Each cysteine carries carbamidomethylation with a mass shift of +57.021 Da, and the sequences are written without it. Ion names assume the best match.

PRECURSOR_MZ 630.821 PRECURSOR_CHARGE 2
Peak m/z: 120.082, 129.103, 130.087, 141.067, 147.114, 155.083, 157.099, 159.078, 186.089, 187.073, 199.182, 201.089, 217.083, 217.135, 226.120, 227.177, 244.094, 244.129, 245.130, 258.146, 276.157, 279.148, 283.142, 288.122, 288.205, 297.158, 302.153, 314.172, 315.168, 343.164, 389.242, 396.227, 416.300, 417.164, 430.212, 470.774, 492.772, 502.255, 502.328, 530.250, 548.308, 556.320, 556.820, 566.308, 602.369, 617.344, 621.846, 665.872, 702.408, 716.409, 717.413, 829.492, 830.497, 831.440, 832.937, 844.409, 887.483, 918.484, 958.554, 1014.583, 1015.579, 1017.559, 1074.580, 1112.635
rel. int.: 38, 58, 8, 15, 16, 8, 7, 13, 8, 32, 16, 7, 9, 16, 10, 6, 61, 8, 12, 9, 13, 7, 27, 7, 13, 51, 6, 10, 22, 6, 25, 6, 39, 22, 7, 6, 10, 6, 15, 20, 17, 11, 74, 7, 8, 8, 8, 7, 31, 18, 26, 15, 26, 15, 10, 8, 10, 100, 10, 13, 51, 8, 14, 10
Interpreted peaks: y8 (918.484) | b3 (244.094) | y1-H2O (129.103) | b2 (187.073) | y6 (702.408) | y3 (389.242) | a4 (315.168) | SEAE internal (417.164) | y1 (147.114) | y4 (502.328) | y10 (1074.580) | a2 (159.078) | y2 (276.157) | GVS-H2O internal (226.120) | AEI internal (314.172) | y2-H2O (258.146) | GVS internal (244.129) | y1-NH3 (130.087) | y9 (1017.559) | SEA internal (288.122) | b4 (343.164)
Putative peptide: ADGVSEAEIIEK
How sure: 99%
Modified residues: none | Matched intensity: 41% | Backbone bonds with an ion: 8 of 11 | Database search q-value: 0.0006 | Source protein: Small ribosomal subunit protein mS23 (LOC113491881, A0A7E5V9B4) | Protein's organism: Trichoplusia ni

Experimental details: The sample is from Trichoplusia ni. The peptides come from proteins digested with trypsin. MS2 spectra: HCD, acquired on Orbitrap Exploris 480.